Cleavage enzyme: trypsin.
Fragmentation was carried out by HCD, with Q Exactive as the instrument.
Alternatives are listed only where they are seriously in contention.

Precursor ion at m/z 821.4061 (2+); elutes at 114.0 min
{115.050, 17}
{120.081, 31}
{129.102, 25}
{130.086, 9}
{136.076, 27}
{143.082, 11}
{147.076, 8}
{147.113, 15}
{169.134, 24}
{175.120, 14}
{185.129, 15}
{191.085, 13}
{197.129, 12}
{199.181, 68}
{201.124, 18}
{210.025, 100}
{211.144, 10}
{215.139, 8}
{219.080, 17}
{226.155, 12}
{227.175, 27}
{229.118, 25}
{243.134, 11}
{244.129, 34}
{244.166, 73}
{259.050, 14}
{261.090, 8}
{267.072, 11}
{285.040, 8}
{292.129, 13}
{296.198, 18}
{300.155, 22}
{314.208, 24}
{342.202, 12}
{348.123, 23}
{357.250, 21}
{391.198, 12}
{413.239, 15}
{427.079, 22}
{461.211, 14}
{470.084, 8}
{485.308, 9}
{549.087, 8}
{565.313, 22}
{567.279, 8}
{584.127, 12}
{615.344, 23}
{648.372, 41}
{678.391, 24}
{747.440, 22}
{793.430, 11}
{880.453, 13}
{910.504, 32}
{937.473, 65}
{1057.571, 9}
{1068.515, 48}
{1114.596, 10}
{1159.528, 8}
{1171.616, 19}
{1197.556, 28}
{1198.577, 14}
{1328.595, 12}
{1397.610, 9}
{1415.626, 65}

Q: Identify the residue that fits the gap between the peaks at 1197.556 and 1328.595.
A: Delta = 131.039; match: methionine (M) (residue mass 131.040).

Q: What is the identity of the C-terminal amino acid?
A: Arginine [R].

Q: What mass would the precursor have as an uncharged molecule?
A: 1640.798 Da, the result of (m/z minus 1.00728) times 2.

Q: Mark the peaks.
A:
y1 175.120
y5 565.313
y6 678.391
y8 880.453
y9 937.473
y10 1068.515
y11 1197.556
y12 1328.595
y13 1415.626
b2 227.175
b3 314.208
y13-H2O 1397.610
b3-H2O 296.198
a2 199.181
GSV internal 244.129
SME internal 348.123
GSVF internal 391.198
F immonium 120.081

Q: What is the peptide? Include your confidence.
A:
* IISMEMGSDIGSVFR: high

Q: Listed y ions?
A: y1, y5, y6, y8, y9, y10, y11, y12 and y13.